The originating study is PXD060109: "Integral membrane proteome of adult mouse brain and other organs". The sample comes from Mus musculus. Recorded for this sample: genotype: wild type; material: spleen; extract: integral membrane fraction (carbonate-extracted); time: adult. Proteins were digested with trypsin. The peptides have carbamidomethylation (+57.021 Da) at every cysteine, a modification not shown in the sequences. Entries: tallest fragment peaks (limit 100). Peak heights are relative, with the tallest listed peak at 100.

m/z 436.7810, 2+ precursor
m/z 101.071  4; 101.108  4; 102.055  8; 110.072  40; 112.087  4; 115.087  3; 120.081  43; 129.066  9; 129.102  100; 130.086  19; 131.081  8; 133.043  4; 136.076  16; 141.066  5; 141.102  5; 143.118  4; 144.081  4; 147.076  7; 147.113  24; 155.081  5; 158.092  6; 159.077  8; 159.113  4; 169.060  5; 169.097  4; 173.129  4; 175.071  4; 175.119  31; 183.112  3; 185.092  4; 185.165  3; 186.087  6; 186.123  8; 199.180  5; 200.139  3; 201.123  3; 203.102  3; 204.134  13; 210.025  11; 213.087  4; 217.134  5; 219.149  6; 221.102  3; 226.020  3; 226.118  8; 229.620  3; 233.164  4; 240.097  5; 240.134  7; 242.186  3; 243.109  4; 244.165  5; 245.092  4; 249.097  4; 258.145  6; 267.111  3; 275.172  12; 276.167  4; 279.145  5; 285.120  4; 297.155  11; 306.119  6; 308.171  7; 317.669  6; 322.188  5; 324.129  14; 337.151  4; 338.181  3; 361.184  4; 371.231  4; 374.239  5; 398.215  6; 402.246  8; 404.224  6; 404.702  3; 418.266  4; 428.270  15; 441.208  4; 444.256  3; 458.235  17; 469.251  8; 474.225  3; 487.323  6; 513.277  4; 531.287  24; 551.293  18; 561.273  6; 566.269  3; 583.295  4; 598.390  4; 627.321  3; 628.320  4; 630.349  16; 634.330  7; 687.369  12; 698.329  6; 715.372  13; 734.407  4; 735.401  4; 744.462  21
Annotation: [(101.108, "a1"), (129.102, "y1-H2O"), (130.086, "y1-NH3"), (147.113, "y1"), (169.097, "b2-NH3"), (186.123, "b2"), (204.134, "y2"), (244.165, "y5^2"), (258.145, "y3-NH3"), (275.172, "y3"), (374.239, "y4"), (428.270, "p-NH3^2"), (487.323, "y5"), (598.390, "b6"), (744.462, "y8")]
Sequence: KGSILVAGK
Probability correct: 99%
PTMs: none; Bonds covered: 7 of 8; Order not fixed by the main ion series: S3-I4